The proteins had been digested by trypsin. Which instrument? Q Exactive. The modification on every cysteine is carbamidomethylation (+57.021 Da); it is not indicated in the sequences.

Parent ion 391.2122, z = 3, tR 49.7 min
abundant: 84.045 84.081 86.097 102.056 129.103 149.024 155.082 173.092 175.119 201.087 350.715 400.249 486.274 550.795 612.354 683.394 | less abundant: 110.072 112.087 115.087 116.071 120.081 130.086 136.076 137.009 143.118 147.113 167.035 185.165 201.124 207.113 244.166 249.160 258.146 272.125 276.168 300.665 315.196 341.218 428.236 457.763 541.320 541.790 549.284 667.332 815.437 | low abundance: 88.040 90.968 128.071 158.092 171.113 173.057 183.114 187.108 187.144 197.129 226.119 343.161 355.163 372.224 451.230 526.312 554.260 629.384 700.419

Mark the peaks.
84.045: imm. E-H2O, 86.097: imm. L/I, 88.040: imm. D, 102.056: imm. E, 112.087: imm. R-NH3, 143.118: int VA-CO, 158.092: y1-NH3, 171.113: int VA, 173.057: int GD, 173.092: a2, 175.119: y1, 201.087: b2, 272.125: int GDV, 315.196: y5(2+), 343.161: int GDVA, 350.715: y6(2+), 400.249: y7(2+), 428.236: y3-NH3, 457.763: y8(2+), 486.274: y9(2+), 541.320: y4-NH3, 541.790: y10-H2O(2+), 550.795: y10(2+), 612.354: y5-NH3, 629.384: y5, 683.394: y6-NH3, 700.419: y6

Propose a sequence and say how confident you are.
AEGDVAALNRR
Confidence: very strong, 99%
Could also be: -